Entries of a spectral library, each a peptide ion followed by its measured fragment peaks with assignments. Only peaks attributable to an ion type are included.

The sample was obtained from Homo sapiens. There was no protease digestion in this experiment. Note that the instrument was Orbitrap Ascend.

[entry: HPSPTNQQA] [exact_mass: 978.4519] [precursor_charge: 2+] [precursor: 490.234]
|mass/charge|INTENSITY|annotation|
|---:|---:|---:|
|110.071|16|immonium H|
|200.103|18|y2-H2O|
|201.087|39|y2-NH3|
|218.114|13|y2|
|235.119|56|b2|
|243.109|8|int. NQ|
|251.624|13|b5-H2O++|
|304.141|10|b3-H2O|
|313.151|6|int. PTN|
|317.652|7|b6++|
|322.152|14|b3|
|329.147|7|y3-NH3|
|445.708|11|b8++|
|502.242|17|b5-H2O|
|520.252|49|b5|
|616.287|37|b6-H2O|
|617.271|6|b6-NH3|
|634.294|56|b6|
|744.345|15|b7-H2O|
|762.352|100|b7|
Est. probability: 0.99

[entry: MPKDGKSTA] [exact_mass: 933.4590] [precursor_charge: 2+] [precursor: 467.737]
|mass/charge|INTENSITY|annotation|
|---:|---:|---:|
|191.103|4|y2|
|201.106|3|a2|
|226.155|7|int. PK|
|229.102|2|b2|
|345.177|4|y7-NH3++|
|353.690|11|y7++|
|423.211|2|b8++|
|429.247|2|int. KDGK|
|458.733|6|p-H2O++|
|463.252|3|y5|
|526.301|5|int. PKDGK|
|578.278|12|y6|
|706.373|22|y7|
|803.424|100|y8|
|934.465|75|p|
Est. probability: 0.99

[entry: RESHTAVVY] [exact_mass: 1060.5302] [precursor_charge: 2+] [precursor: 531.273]
|mass/charge|INTENSITY|annotation|
|---:|---:|---:|
|136.076|32|immonium Y|
|182.081|48|y1|
|281.150|16|y2|
|332.662|21|b6-H2O++|
|510.242|5|b4|
|593.279|23|b5-H2O|
|611.291|22|b5|
|682.329|83|b6|
|753.401|43|a7|
|781.397|100|b7|
Est. probability: 0.99